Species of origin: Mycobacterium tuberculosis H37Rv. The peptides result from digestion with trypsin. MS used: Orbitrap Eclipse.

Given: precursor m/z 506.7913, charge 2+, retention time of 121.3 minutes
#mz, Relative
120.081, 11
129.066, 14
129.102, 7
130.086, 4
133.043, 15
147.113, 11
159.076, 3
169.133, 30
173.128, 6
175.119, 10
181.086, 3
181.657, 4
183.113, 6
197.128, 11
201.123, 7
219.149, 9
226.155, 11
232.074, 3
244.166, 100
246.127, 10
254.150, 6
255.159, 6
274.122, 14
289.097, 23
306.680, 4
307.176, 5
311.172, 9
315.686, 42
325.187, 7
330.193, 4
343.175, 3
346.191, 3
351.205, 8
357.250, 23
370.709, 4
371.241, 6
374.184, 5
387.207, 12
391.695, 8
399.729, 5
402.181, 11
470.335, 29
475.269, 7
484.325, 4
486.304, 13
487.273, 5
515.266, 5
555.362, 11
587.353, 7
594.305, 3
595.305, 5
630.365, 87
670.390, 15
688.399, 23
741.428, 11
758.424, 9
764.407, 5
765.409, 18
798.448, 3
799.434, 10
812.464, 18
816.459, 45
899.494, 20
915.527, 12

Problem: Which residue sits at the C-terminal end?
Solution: That is arginine (R).

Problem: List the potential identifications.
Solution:
#1 ISAADALPVR, probability 0.99

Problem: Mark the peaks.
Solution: {"244.17": "a3", "899.49": "y9", "812.46": "y8", "670.39": "y6", "555.36": "y5", "741.43": "y7", "175.12": "y1", "201.12": "b2", "325.19": "b4-H2O", "371.24": "y3", "183.11": "b2-H2O", "173.13": "a2", "254.15": "b3-H2O", "484.33": "y4"}

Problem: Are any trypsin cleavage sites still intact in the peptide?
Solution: Count: 0.

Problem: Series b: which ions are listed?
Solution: b2.

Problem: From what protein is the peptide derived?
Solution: D-alanyl-D-alanine carboxypeptidase DacB1 (dacB1, O53380), residues 369 to 378.